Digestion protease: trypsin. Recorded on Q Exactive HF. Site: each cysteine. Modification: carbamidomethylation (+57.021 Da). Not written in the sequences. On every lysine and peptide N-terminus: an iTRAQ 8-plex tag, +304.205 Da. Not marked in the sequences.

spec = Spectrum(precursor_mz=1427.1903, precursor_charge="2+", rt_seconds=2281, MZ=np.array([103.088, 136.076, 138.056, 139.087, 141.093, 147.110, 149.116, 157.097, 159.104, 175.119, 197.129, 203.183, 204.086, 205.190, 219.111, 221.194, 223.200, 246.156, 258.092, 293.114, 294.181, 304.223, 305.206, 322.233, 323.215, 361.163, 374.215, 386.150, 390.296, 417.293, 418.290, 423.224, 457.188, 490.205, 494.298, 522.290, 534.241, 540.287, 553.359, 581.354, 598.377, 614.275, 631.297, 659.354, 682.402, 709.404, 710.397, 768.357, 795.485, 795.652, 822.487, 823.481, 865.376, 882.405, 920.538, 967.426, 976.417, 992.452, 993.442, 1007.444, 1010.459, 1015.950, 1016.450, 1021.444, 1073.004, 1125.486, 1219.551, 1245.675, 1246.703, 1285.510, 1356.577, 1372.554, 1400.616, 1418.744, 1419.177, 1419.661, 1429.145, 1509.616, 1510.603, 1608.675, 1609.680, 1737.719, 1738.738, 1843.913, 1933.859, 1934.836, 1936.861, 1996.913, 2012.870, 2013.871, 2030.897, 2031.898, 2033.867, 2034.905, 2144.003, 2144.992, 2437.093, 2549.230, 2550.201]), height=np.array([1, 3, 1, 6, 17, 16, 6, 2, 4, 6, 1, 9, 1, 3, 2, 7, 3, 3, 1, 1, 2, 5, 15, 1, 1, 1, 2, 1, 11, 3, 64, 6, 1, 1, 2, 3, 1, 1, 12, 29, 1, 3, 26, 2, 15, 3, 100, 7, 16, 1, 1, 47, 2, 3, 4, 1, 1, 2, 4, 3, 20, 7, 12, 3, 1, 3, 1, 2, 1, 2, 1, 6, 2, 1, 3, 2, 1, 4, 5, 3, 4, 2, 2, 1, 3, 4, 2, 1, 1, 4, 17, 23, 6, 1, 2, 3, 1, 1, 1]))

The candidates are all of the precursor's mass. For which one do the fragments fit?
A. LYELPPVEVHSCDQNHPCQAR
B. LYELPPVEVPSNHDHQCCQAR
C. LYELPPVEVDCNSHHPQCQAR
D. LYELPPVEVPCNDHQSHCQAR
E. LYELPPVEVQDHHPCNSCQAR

A fits best.

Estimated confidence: very strong
What each peak is: 710.397 = b(3); 418.290 = b(1); 823.481 = b(4); 581.354 = b(2); 631.297 = y(5); 2031.898 = y(17) iso1; 1010.459 = y(8); 2030.897 = y(17); 682.402 = a(3); 553.359 = a(2); 1016.450 = y(17) 2+ iso1; 390.296 = a(1); 768.357 = y(6); 1015.950 = y(17) 2+; 175.119 = y(1); 1372.554 = y(11); 423.224 = int. PPVE; 1609.680 = y(13) iso1; 1509.616 = y(12); 993.442 = y(8)-NH3; 920.538 = b(5); 2013.871 = y(17)-NH3; 1608.675 = y(13); 1933.859 = y(16); 522.290 = int. PPVEV; 1125.486 = y(9); 2144.992 = y(18) iso1; 614.275 = y(5)-NH3; 136.076 = Imm-Y; 1007.444 = y(17)-NH3 2+; 246.156 = y(2); 882.405 = y(7); 659.354 = int. PPVEVH; 865.376 = y(7)-NH3; 1285.510 = y(10); 374.215 = y(3); 294.181 = int. PPV; 1737.719 = y(14); 2144.003 = y(18); 1843.913 = b(13); 293.114 = int. YE; 534.241 = y(4); 386.150 = int. PCQ; 967.426 = y(16) 2+; 2012.870 = y(17)-H2O; 197.129 = int. PV; 457.188 = int. PCQA; 258.092 = int. PC